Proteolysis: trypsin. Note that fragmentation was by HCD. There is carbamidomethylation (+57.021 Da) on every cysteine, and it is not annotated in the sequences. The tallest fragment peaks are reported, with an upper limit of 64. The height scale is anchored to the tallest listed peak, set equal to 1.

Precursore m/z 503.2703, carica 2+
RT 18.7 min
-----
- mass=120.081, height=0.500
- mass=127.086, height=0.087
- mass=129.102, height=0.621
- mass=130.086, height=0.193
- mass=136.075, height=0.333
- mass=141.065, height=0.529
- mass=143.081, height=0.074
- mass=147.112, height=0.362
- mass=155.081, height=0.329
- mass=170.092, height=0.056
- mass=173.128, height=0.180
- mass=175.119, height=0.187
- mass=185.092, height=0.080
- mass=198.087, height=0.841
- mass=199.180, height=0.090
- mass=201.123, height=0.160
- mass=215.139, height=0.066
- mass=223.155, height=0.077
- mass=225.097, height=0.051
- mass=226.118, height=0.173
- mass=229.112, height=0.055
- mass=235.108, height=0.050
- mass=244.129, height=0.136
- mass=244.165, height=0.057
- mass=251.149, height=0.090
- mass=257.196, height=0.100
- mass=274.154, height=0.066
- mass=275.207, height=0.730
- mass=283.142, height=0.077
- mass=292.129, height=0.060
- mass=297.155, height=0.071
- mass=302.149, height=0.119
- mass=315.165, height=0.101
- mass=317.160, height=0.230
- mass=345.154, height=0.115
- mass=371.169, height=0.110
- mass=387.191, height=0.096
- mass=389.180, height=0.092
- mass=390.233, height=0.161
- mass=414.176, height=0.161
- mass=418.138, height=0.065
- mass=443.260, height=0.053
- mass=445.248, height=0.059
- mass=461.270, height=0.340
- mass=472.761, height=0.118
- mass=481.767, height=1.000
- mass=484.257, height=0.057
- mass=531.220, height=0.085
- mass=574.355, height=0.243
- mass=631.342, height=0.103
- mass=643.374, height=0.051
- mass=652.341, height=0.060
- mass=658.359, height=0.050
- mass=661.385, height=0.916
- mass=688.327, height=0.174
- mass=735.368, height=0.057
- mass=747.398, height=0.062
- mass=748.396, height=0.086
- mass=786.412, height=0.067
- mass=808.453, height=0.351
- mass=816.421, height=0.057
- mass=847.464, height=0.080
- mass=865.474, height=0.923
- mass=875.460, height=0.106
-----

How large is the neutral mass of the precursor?
1004.526 Da [(m/z − 1.00728) × 2].

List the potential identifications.
[Carbamyl]-PGFSIADKK (very high)

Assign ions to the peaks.
147.112  y1
275.207  y2
390.233  y3
461.270  y4
574.355  y5
661.385  y6
808.453  y7
865.474  y8
141.065  b1
198.087  b2
345.154  b3
129.102  y1-18
130.086  y1-17
257.196  y2-18
443.260  y4-18
643.374  y6-18
847.464  y8-18
414.176  b4-18
170.092  a2
317.160  a3
173.128  int(SI-28)
201.123  int(SI)
235.108  int(FS)
244.129  int(DK)
292.129  int(GFS)
315.165  int(ADK)
120.081  Imm-F